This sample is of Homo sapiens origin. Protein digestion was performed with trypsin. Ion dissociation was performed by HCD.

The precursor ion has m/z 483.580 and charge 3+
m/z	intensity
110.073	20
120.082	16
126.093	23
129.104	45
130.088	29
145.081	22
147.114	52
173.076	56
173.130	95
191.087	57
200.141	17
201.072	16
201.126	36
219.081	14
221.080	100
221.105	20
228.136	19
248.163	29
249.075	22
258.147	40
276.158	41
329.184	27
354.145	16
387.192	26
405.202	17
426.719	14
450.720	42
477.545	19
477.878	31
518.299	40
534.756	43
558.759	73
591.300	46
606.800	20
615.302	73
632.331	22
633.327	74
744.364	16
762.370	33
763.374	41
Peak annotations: y1 +K at 147.114 | y2 +T at 248.163 | y5 +GNV at 518.299 | y6 +D at 633.327 | y7 +E at 762.370 | b2 +TV at 201.126 | b3 +Q at 329.184 | y1-H2O at 129.104 | y1-NH3 at 130.088 | y7-H2O at 744.364 | a2 at 173.130 | internal VSA at 258.147
Putative peptide: TVQVSATEDGNVTK
Reliability: highly likely
Elemental formula: C59H101N17O25; Monoisotopic mass: 1447.7155 Da; Protein: Gasdermin-E (GSDME, O60443); Protein's organism: Homo sapiens